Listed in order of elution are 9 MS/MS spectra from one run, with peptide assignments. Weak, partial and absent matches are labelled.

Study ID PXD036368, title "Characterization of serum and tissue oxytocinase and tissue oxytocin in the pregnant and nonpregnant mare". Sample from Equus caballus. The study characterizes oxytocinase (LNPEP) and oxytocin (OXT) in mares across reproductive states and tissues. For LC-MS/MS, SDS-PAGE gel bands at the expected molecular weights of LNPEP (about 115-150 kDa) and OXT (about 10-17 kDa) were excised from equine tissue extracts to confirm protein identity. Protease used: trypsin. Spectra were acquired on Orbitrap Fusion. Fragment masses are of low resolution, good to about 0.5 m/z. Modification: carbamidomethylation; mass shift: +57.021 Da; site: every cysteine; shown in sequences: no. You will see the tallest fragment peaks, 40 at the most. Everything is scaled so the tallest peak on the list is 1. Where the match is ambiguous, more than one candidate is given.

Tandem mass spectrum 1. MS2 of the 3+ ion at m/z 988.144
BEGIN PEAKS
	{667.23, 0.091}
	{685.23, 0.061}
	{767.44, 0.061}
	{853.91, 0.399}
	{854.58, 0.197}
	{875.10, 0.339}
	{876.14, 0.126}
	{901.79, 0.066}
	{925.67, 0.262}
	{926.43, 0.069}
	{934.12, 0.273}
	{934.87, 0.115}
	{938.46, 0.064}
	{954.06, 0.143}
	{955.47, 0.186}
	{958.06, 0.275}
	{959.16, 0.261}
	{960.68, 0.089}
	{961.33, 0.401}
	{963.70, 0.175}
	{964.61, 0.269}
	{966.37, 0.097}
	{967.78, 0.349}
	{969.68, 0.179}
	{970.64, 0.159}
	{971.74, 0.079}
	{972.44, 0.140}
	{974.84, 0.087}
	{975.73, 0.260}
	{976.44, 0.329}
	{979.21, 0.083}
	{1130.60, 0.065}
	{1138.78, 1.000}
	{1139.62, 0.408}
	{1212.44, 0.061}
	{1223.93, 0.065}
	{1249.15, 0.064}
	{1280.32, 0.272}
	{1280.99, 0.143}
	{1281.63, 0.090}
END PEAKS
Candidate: no peptide assigned
Neutral mass: 2961.410 Da

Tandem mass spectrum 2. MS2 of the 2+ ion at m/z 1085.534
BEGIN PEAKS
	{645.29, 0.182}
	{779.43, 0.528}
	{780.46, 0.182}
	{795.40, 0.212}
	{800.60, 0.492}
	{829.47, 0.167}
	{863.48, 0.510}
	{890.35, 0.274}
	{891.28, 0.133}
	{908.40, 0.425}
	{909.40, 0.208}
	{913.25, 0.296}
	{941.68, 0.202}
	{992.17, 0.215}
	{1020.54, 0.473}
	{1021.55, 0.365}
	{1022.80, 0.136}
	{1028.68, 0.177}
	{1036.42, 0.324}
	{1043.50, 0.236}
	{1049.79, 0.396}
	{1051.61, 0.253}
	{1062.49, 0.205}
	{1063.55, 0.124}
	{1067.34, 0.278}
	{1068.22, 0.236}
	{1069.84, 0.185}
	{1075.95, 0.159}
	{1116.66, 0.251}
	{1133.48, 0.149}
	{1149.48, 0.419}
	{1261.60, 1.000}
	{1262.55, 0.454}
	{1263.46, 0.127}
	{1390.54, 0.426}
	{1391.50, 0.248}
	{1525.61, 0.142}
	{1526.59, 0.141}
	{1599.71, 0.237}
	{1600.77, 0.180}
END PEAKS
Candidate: no reliable match
Neutral mass: 2169.053 Da

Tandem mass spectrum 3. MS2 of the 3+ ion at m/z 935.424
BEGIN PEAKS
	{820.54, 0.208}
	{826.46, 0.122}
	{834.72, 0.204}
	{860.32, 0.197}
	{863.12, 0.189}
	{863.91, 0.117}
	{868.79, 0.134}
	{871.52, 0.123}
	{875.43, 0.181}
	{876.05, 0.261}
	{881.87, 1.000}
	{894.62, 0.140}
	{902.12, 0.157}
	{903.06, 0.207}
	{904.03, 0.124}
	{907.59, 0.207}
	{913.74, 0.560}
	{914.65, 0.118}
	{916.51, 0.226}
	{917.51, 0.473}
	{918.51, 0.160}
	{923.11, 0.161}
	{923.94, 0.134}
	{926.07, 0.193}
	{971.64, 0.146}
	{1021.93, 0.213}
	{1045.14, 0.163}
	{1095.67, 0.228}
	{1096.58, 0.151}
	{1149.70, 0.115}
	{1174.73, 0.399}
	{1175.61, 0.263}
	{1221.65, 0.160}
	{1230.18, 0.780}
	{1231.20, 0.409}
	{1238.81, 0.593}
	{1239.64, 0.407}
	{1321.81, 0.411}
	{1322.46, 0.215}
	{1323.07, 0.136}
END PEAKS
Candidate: no confident match
Neutral mass: 2803.250 Da

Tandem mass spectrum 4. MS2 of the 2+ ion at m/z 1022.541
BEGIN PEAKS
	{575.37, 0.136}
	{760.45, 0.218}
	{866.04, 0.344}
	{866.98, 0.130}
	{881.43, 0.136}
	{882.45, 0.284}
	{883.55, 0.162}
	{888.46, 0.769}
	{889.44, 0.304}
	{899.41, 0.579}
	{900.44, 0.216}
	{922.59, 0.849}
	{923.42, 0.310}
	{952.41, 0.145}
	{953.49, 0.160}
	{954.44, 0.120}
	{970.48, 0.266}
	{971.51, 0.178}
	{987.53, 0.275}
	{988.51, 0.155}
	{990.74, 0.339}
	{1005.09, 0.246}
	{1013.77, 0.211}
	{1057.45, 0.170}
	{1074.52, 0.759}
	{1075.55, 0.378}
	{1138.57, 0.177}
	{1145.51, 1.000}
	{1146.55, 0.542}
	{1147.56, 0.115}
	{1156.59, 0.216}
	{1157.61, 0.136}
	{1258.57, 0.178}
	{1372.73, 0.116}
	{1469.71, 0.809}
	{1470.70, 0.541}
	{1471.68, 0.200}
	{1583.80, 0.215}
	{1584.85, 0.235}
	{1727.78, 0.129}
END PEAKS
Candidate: TVLM[Oxidation]NPNIASVQTNEVGIK 99%
Modified residues: oxidation on M4; Bond coverage: 12 of 18; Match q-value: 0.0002; Protein's organism: Equus caballus; Neutral mass: 2043.067 Da
Fragment assignments:
BEGIN PEAKS
	{575.37, 0.136} "b5"
	{760.45, 0.218} "y7"
	{866.04, 0.344} "y16^2"
	{866.98, 0.130} "unknown"
	{881.43, 0.136} "b8-18"
	{882.45, 0.284} "b8-17"
	{883.55, 0.162} "b8-17 iso1"
	{888.46, 0.769} "y8"
	{889.44, 0.304} "y8 iso1"
	{899.41, 0.579} "b8"
	{900.44, 0.216} "b8 iso1"
	{922.59, 0.849} "y17^2"
	{923.42, 0.310} "unknown"
	{952.41, 0.145} "b9-18"
	{953.49, 0.160} "b9-17"
	{954.44, 0.120} "b9-17 iso1"
	{970.48, 0.266} "b9"
	{971.51, 0.178} "b9 iso1"
	{987.53, 0.275} "y9"
	{988.51, 0.155} "y9 iso1"
	{990.74, 0.339} "unknown"
	{1005.09, 0.246} "unknown"
	{1013.77, 0.211} "prec-18^2"
	{1057.45, 0.170} "b10"
	{1074.52, 0.759} "y10"
	{1075.55, 0.378} "y10 iso1"
	{1138.57, 0.177} "b11-18"
	{1145.51, 1.000} "y11"
	{1146.55, 0.542} "y11 iso1"
	{1147.56, 0.115} "unknown"
	{1156.59, 0.216} "b11"
	{1157.61, 0.136} "b11 iso1"
	{1258.57, 0.178} "y12"
	{1372.73, 0.116} "y13"
	{1469.71, 0.809} "y14"
	{1470.70, 0.541} "y14 iso1"
	{1471.68, 0.200} "unknown"
	{1583.80, 0.215} "y15"
	{1584.85, 0.235} "y15 iso1"
	{1727.78, 0.129} "b16"
END PEAKS

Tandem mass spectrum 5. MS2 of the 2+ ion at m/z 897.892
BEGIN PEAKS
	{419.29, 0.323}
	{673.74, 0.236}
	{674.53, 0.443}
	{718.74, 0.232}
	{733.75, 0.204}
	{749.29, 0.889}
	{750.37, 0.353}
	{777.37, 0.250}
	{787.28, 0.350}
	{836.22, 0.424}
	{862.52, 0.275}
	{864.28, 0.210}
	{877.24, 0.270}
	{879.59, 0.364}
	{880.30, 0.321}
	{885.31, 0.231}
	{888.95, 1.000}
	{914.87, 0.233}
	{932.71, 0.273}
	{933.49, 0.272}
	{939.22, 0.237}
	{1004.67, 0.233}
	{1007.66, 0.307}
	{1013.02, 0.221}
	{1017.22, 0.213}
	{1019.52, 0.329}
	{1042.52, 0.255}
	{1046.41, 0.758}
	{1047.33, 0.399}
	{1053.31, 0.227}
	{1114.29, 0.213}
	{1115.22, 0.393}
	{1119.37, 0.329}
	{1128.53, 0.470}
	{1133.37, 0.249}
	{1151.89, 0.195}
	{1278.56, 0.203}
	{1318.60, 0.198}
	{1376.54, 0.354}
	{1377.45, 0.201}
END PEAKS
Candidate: no reliable match
Neutral mass: 1793.769 Da

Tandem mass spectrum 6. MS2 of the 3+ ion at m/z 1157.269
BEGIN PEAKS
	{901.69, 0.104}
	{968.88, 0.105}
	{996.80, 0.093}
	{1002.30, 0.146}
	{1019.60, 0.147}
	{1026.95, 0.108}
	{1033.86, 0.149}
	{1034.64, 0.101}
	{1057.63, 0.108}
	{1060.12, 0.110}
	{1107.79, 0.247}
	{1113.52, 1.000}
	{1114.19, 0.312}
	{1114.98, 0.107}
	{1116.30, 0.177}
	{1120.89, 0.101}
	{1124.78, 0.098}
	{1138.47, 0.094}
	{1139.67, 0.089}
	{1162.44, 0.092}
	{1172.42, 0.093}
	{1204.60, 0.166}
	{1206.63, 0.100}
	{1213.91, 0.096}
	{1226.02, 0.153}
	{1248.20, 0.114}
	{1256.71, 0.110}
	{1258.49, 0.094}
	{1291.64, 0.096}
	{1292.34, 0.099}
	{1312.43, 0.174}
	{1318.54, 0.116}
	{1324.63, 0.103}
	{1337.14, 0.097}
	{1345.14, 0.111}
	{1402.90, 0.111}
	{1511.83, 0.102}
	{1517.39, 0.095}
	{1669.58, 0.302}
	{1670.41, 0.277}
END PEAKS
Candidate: none found
Neutral mass: 3468.785 Da

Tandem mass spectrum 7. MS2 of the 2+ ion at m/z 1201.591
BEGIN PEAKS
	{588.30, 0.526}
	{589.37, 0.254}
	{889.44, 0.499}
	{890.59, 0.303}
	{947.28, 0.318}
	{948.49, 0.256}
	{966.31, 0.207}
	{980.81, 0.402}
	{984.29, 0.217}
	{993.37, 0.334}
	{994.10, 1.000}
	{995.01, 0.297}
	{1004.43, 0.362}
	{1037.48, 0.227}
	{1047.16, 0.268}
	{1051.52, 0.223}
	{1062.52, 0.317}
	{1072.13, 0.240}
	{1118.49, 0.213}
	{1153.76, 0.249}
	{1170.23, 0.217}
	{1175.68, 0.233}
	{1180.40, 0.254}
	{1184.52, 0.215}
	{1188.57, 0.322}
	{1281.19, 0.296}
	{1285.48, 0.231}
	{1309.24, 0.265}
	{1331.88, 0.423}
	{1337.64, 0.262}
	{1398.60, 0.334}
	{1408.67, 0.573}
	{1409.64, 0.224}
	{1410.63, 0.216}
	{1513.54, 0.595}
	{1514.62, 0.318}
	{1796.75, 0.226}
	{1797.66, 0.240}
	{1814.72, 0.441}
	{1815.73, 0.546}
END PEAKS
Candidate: [Gln->pyro-Glu]-QAFITAQNHGYALDSTLPTGWK 90%
Modified residues: cyclisation to pyroglutamate on the N-terminus; Bond coverage: 9 of 21; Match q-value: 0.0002; Protein's organism: Equus caballus; Neutral mass: 2401.167 Da
Fragment assignments:
BEGIN PEAKS
	{588.30, 0.526} "y5"
	{589.37, 0.254} "y5 iso1"
	{889.44, 0.499} "y8"
	{890.59, 0.303} "y8 iso1"
	{947.28, 0.318} "unknown"
	{948.49, 0.256} "unknown"
	{966.31, 0.207} "a9"
	{980.81, 0.402} "y18^2"
	{984.29, 0.217} "unknown"
	{993.37, 0.334} "unknown"
	{994.10, 1.000} "unknown"
	{995.01, 0.297} "unknown"
	{1004.43, 0.362} "y9"
	{1037.48, 0.227} "y19^2"
	{1047.16, 0.268} "unknown"
	{1051.52, 0.223} "b10"
	{1062.52, 0.317} "unknown"
	{1072.13, 0.240} "unknown"
	{1118.49, 0.213} "unknown"
	{1153.76, 0.249} "unknown"
	{1170.23, 0.217} "unknown"
	{1175.68, 0.233} "unknown"
	{1180.40, 0.254} "unknown"
	{1184.52, 0.215} "unknown"
	{1188.57, 0.322} "y11"
	{1281.19, 0.296} "unknown"
	{1285.48, 0.231} "b12"
	{1309.24, 0.265} "unknown"
	{1331.88, 0.423} "unknown"
	{1337.64, 0.262} "unknown"
	{1398.60, 0.334} "b13"
	{1408.67, 0.573} "y13"
	{1409.64, 0.224} "y13 iso1"
	{1410.63, 0.216} "unknown"
	{1513.54, 0.595} "b14"
	{1514.62, 0.318} "b14 iso1"
	{1796.75, 0.226} "b17-18"
	{1797.66, 0.240} "b17-18 iso1"
	{1814.72, 0.441} "b17"
	{1815.73, 0.546} "b17 iso1"
END PEAKS

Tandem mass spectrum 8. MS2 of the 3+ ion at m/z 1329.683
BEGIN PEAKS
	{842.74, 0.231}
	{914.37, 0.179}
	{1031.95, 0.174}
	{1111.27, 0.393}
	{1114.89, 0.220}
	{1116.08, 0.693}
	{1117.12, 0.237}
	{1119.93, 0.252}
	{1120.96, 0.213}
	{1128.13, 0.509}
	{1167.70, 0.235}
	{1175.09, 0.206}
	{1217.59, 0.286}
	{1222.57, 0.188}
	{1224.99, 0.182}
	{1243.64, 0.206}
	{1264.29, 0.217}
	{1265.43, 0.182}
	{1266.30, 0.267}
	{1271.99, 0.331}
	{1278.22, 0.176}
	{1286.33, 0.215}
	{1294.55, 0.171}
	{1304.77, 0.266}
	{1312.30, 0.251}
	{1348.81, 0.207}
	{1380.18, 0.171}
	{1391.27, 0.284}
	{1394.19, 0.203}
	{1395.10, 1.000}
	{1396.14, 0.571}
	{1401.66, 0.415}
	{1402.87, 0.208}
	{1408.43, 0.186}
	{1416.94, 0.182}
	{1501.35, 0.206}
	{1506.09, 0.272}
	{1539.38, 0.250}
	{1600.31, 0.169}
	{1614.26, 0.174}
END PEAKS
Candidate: unassigned
Neutral mass: 3986.027 Da

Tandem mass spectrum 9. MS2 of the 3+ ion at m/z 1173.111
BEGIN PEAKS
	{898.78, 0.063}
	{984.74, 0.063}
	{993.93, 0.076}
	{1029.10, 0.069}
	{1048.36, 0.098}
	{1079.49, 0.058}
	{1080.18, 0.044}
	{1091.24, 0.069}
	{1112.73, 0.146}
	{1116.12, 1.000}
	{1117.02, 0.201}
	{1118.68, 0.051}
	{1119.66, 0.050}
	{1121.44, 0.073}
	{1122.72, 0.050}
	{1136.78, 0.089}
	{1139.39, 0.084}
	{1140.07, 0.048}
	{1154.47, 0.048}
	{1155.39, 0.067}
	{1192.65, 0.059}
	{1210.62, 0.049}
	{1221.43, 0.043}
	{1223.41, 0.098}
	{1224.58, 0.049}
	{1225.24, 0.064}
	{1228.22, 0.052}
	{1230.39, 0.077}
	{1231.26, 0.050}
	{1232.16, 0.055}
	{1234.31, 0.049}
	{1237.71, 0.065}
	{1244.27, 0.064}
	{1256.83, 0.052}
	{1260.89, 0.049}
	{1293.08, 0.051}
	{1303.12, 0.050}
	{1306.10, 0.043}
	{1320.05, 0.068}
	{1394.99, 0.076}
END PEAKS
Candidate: unassigned
Neutral mass: 3516.311 Da